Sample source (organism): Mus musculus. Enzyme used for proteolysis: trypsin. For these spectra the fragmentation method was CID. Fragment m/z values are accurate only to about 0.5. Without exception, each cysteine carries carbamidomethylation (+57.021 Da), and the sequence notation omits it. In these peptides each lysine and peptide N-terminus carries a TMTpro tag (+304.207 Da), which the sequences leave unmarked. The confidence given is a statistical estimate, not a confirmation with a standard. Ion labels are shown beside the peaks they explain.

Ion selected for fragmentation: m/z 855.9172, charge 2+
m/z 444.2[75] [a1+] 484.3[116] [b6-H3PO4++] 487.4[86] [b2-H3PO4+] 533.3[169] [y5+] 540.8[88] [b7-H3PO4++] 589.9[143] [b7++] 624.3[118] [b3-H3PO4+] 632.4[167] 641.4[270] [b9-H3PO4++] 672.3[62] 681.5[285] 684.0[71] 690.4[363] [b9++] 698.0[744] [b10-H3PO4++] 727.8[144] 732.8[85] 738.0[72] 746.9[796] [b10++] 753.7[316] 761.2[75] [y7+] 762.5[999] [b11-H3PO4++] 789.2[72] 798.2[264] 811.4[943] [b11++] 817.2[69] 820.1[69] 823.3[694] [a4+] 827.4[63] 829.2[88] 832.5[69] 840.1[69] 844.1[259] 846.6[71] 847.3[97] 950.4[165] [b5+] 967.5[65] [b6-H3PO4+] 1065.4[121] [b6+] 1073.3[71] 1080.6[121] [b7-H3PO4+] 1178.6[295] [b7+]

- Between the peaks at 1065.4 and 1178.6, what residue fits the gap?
  gap=113.2; residue=leucine or isoleucine (L/I); residue mass=113.1

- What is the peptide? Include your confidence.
  S(ph)IHEVDISNLEA (firm, 99%)

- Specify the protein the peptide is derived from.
  Pleckstrin homology domain-containing family A member 6 (Plekha6, Q7TQG1), residues 992 to 1003.